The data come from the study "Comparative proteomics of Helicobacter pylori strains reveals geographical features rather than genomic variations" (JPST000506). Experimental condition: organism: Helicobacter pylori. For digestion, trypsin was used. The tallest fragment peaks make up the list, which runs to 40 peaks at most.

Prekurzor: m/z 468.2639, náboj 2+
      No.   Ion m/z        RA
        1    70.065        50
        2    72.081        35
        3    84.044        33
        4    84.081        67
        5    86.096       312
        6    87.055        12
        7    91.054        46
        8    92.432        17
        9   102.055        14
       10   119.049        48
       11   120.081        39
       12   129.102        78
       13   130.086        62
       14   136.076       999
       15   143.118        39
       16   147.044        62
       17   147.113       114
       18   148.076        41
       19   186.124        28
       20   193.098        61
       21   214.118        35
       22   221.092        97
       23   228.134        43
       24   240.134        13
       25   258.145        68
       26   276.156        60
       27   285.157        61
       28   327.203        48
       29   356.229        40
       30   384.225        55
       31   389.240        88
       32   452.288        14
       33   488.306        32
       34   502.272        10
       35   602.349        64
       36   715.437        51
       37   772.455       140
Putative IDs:
  YGLNVLEK, 0.99
Mods: none
Elemental formula: C43H70N10O13
Mass error: +0.9 ppm
Explained intensity: 86%
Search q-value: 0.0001
Protein match: DNA ligase (ligA, O25336)
Position in protein: 520-527
Stretches of unproven order: none
Labelled peaks:
immonium Y	136.08
immonium L/I	86.10
y7+	772.46
y1+	147.11
b2+	221.09
y3+	389.24
y1-H2O+	129.10
y2-H2O+	258.15
immonium K-NH3	84.08
y5+	602.35
y1-NH3+	130.09
a2+	193.10
internal GLN	285.16
y2+	276.16
internal GLNV	384.23
y6+	715.44
internal LNV	327.20
internal LN	228.13
internal NV	214.12
immonium V	72.08
immonium E-H2O	84.04
y4+	488.31
internal NV-CO	186.12
immonium E	102.06
immonium N	87.06